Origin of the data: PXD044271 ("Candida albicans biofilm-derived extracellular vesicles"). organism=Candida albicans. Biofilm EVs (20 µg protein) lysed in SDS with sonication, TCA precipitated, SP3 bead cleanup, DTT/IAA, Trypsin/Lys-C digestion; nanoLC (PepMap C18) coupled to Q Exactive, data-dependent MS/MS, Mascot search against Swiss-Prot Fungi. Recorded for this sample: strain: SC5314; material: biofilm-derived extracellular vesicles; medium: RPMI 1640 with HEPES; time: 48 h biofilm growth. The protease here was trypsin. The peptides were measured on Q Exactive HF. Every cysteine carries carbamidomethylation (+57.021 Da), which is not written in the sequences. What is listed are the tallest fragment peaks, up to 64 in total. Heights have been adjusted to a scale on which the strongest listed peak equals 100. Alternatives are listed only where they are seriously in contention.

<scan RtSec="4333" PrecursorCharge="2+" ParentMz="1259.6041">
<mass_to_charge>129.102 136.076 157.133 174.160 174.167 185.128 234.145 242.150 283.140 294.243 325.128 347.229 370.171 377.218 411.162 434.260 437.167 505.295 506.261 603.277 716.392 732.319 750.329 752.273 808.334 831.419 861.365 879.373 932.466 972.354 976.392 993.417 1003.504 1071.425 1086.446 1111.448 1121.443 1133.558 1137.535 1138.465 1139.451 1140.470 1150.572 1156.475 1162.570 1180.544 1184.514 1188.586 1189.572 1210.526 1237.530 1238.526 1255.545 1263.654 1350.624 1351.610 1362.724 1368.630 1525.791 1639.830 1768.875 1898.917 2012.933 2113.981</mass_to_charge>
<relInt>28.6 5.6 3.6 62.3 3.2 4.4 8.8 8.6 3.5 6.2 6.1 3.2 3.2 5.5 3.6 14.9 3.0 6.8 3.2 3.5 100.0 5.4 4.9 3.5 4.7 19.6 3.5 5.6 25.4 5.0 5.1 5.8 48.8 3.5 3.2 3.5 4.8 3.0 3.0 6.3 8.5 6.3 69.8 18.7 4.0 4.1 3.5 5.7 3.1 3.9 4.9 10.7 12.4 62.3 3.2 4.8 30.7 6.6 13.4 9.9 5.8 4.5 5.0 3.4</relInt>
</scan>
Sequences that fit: {"ALGYTDEENYVIFATDPNASISK": "99%"}
Backbone bonds with an ion: 18 of 22
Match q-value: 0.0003
Protein: Thioredoxin peroxidase (AHP1, Q5AF44)
Protein's organism: Candida albicans
Observed mass: 2517.194 Da
Residues whose order the peaks leave open: A1-L2, D6-E7, P17-N18, S22-K23
Interpreted peaks: 234.145 is y2, 347.229 is y3, 434.260 is y4, 505.295 is y5, 716.392 is y7, 831.419 is y8, 932.466 is y9, 1003.504 is y10, 1150.572 is y11, 1263.654 is y12, 1362.724 is y13, 1525.791 is y14, 1639.830 is y15, 1768.875 is y16, 2012.933 is y18, 2113.981 is y19, 185.128 is b2, 242.150 is b3, 506.261 is b5, 750.329 is b7, 879.373 is b8, 993.417 is b9, 1156.475 is b10, 1255.545 is b11, 1368.630 is b12, 129.102 is y1-H2O, 603.277 is b6-H2O, 732.319 is b7-H2O, 861.365 is b8-H2O, 976.392 is b9-NH3, 1138.465 is b10-H2O, 1139.451 is b10-NH3, 1237.530 is b11-H2O, 1238.526 is b11-NH3, 1350.624 is b12-H2O, 1351.610 is b12-NH3, 157.133 is a2, 283.140 is int. PNA, 370.171 is int. PNAS, 437.167 is int. GYTD, 136.076 is immonium Y